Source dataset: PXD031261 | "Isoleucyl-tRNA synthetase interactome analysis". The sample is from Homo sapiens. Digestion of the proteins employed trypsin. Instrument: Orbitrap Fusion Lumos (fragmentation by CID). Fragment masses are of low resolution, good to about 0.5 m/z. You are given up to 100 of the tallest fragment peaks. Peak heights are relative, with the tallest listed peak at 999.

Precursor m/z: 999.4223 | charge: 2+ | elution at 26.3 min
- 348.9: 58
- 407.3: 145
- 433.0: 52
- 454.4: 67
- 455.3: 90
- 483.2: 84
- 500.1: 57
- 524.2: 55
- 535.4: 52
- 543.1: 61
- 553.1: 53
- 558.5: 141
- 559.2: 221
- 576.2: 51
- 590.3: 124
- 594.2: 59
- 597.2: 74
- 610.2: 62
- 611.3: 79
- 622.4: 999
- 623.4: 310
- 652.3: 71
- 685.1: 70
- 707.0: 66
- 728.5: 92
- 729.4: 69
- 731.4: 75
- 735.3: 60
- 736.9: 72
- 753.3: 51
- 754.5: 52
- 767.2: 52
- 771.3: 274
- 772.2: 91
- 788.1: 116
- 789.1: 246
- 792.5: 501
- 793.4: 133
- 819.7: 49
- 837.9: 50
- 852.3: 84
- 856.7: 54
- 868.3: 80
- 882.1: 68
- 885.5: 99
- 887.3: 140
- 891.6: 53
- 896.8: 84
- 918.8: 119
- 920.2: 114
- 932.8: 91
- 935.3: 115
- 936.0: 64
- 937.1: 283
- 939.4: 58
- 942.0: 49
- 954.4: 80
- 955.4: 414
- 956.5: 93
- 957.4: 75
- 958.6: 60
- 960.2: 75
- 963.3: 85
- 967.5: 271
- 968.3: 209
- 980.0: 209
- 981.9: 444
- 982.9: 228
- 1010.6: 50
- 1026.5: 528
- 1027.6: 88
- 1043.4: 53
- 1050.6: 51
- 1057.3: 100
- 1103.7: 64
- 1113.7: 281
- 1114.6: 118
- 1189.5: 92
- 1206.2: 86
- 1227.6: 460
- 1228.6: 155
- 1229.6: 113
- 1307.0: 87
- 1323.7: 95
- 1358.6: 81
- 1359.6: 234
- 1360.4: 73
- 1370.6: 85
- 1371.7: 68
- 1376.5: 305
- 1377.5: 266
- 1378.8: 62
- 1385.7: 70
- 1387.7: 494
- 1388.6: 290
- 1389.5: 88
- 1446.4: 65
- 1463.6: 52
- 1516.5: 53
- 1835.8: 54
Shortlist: {"FGDYQC[Carbamidomethyl]NSAM[Dioxidation]GISQM[Oxidation]LK": "high, 90%"}
PTMs: carbamidomethylation on C6, dioxidation on M10 and oxidation on M15; Monoisotopic mass: 1996.8329 Da; Observed mass: 1996.830 Da; Order not fixed by the main ion series: F1-Y4, M15-K17
Peaks accounted for: 407.3 y3+; 535.4 y4+; 622.4 y5+; 735.3 y6+; 792.5 y7+; 955.4 y8+; 1026.5 y9+; 1113.7 y10+; 1227.6 y11+; 1387.7 y12+; 483.2 b4+; 611.3 b5+; 771.3 b6+; 885.5 b7+; 1043.4 b9+; 1376.5 b12+; 1463.6 b13+; 1370.6 y12-NH3+; 594.2 b5-NH3+; 753.3 b6-H2O+; 868.3 b7-NH3+; 954.4 b8-H2O+; 1189.5 b10-NH3+; 1358.6 b12-H2O+; 1359.6 b12-NH3+; 455.3 a4+; 623.4 y5+ iso1; 772.2 b6+ iso1; 793.4 y7+ iso1; 956.5 y8+ iso1; 1027.6 y9+ iso1; 1114.6 y10+ iso1; 1228.6 y11+ iso1; 1371.7 y12-NH3+ iso1; 1377.5 b12+ iso1; 1388.6 y12+ iso1